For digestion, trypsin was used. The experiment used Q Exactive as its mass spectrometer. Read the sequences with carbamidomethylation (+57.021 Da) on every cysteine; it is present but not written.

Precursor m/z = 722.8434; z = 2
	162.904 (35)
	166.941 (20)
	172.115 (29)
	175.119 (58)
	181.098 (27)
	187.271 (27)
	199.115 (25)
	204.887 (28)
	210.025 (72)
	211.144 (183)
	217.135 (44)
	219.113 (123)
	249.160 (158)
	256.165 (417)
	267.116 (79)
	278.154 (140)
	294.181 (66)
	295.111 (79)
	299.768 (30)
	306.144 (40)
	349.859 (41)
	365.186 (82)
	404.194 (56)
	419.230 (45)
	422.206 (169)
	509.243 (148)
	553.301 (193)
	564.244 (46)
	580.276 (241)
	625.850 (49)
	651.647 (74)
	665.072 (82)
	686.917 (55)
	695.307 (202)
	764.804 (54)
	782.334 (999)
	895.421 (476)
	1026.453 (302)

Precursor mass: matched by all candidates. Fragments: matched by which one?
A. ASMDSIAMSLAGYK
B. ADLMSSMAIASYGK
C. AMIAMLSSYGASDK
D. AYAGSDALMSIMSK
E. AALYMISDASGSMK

Candidate E.

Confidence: 0.99
Peak labels:
782.334	y8
895.421	y9
256.165	b3
1026.453	y10
580.276	y6
695.307	y7
422.206	y4
509.243	y5
278.154	y2
365.186	y3
295.111	YM internal
267.116	YM-CO internal
404.194	y4-H2O
419.230	b4